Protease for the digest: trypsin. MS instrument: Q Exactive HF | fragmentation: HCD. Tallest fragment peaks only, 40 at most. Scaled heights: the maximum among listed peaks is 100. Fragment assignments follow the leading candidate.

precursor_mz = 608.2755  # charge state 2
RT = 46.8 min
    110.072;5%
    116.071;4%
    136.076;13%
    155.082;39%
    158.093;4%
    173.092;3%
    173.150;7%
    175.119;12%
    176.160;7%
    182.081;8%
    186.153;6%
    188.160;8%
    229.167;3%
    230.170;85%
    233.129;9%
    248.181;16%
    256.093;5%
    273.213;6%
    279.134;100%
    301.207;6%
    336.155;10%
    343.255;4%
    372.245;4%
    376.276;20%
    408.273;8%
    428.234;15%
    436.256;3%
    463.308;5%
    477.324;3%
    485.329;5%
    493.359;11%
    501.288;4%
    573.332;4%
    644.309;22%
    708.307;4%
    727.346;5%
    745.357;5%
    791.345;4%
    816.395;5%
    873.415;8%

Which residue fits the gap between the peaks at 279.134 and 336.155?
The step is 57.021; glycine (G) has residue mass 57.021 and matches it.

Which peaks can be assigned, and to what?
279.134 y2+, 230.170 tag ion, 644.309 b4-CH4SO+, 428.234 b2-CH4SO+, 136.076 Y immonium, 336.155 y3+, 873.415 b7-CH4SO+, 182.081 y1+, 816.395 b6-CH4SO+, 745.357 b5-CH4SO+, 791.345 b5-H2O+, 708.307 b4+

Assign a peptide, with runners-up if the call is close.
[TMT6plex]-M[Oxidation]DTDTAGPY
Certainty: 0.99

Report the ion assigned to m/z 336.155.
m/z 336.155: y3+, the last 3 residues (GPY), charge 1+.

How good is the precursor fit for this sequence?
Error +3.0 ppm vs. calculated m/z 608.2737.

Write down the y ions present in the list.
y1, y2 and y3.